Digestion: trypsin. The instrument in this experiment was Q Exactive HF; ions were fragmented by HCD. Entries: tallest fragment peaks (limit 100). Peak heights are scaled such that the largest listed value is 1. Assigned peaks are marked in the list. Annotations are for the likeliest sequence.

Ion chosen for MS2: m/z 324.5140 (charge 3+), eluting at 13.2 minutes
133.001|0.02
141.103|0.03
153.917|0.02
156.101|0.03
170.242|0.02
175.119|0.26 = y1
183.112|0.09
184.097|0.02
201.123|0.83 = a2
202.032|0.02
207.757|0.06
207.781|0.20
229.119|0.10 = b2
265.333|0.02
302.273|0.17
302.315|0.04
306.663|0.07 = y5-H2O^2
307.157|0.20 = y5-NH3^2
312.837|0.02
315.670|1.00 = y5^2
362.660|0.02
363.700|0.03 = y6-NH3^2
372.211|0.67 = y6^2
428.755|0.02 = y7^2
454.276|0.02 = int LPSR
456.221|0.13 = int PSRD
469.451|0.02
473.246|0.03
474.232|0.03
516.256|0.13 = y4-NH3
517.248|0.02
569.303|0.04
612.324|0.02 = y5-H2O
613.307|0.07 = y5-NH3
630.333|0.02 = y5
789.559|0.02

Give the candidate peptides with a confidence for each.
{"DLLPSRDR": "99%"}

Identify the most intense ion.
m/z 315.670 is y5^2: the last 5 residues (PSRDR), charge 2+.

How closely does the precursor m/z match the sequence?
That is an error of +0.6 ppm, since the calculated m/z is 324.5138.